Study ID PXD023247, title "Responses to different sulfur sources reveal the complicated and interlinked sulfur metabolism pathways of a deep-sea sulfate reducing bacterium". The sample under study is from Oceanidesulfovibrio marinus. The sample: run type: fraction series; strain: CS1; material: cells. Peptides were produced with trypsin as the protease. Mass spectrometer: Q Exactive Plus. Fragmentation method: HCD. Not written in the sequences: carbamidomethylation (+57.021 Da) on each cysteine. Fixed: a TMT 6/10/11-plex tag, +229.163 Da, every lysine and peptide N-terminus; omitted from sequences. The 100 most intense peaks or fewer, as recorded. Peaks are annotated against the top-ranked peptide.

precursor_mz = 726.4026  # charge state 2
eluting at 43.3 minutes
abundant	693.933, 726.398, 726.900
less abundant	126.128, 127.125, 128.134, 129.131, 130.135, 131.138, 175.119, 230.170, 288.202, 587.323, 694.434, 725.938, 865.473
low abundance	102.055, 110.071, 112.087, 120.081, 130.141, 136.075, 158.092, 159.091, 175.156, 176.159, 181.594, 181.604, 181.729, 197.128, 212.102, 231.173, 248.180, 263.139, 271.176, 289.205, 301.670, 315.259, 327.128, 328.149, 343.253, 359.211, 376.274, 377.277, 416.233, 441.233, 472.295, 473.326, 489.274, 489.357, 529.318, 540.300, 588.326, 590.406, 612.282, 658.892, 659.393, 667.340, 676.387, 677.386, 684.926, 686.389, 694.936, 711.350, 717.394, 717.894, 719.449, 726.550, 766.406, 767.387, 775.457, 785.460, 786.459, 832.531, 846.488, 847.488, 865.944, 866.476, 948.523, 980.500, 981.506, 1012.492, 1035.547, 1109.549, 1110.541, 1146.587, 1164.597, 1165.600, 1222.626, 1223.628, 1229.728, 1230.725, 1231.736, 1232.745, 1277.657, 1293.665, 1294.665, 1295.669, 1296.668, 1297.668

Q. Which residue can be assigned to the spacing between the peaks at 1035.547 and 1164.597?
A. Spacing 129.050 -> glutamate (E), residue mass 129.043.

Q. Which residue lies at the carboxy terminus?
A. That is arginine (R).

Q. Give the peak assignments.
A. y(1) (175.119); y(2) (288.202); y(5) (667.340); y(6) (766.406); y(7) (865.473); y(8) (980.500); y(9) (1109.549); b(1) (343.253); b(2) (472.295); b(3) (587.323); b(4) (686.389); b(5) (785.460); b(6) (948.523); b(7) (1035.547); b(8) (1164.597); y(1)-NH3 (158.092); y(2)-NH3 (271.176); b(8)-H2O (1146.587); a(1) (315.259); precursor-H2O^2 (717.394); precursor^2 (726.398); int(VY) (263.139); imm. E (102.055); imm. R-NH3 (112.087); imm. Y (136.075); cleaved tag (230.170); tag reporter (126.128); tag reporter (127.125); tag reporter (128.134); tag reporter (129.131); tag reporter (130.135); tag reporter (130.141); tag reporter (131.138); cleaved tag+i (231.173); y(2)+i (289.205); b(3)+i (588.326); precursor-H2O^2+i (717.894); precursor^2+i (726.900); b(5)+i (786.459); y(7)+i (866.476); y(8)+i (981.506); b(8)+i (1165.600)

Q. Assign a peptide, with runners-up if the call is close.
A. LEDVVYSELR
Probability: 0.99
Other contenders: none in contention